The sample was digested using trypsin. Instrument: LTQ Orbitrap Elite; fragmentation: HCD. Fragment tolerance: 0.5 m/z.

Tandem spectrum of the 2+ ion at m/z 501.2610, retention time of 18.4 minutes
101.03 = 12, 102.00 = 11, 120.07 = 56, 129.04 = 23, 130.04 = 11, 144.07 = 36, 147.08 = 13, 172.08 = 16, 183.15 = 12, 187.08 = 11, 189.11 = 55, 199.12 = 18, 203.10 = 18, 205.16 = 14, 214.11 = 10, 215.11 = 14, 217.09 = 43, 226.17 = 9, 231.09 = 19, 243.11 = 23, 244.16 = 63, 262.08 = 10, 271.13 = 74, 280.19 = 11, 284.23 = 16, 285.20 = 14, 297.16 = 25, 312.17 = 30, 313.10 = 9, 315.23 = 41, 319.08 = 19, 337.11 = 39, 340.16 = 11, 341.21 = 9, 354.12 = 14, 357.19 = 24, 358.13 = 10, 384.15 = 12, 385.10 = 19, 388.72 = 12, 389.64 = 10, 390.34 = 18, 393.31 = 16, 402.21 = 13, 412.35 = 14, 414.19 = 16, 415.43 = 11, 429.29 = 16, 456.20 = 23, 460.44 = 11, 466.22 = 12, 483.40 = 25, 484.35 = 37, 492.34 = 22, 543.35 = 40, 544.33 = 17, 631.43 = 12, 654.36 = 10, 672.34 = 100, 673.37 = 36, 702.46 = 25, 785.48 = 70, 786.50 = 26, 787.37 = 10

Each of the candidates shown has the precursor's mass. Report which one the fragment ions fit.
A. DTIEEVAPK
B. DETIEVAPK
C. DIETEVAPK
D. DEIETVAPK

The answer is A.

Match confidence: 0.99
Annotation: 147.08 -> y1, 189.11 -> a2, 199.12 -> b2-H2O, 217.09 -> b2, 226.17 -> y2-H2O, 244.16 -> y2, 297.16 -> y3-H2O, 312.17 -> b3-H2O, 315.23 -> y3, 393.31 -> y7^2, 414.19 -> y4, 492.34 -> precursor-H2O^2, 543.35 -> y5, 544.33 -> y5+i, 654.36 -> y6-H2O, 672.34 -> y6, 673.37 -> y6+i, 785.48 -> y7, 786.50 -> y7+i